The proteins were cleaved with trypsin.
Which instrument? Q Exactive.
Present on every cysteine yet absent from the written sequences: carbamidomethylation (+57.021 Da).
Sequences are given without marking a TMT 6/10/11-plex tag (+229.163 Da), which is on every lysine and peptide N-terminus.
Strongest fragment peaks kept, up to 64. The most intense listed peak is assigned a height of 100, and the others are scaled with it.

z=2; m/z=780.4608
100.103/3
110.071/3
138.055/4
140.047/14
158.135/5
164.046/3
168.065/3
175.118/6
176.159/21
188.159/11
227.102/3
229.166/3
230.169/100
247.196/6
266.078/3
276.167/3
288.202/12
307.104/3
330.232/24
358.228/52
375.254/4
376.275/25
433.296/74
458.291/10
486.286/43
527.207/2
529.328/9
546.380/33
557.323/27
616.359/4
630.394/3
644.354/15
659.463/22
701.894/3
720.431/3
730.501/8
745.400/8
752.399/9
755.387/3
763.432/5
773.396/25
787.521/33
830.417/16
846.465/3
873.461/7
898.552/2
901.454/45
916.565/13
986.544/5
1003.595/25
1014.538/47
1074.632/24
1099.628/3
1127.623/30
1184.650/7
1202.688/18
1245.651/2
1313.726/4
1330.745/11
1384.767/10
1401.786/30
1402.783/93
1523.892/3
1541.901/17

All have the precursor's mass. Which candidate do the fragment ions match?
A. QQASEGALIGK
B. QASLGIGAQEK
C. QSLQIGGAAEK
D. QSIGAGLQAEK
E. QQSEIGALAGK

A
In terms of matched b and y ions, the counts are 20 for A, 4 for B, 4 for C, 4 for D and 8 for E.

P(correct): 0.99
Fragment ions:
230.17: whole tag
330.23: a1
358.23: b1
376.28: y1
433.30: y2
458.29: a2
486.29: b2
529.33: a3
546.38: y3
557.32: b3
616.36: a4
644.35: b4
659.46: y4
730.50: y5
745.40: a5
755.39: b5-H2O
773.40: b5
787.52: y6
830.42: b6
873.46: a7
898.55: y7-H2O
901.45: b7
916.57: y7
986.54: a8
1003.60: y8
1014.54: b8
1074.63: y9
1099.63: a9
1127.62: b9
1184.65: b10
1202.69: y10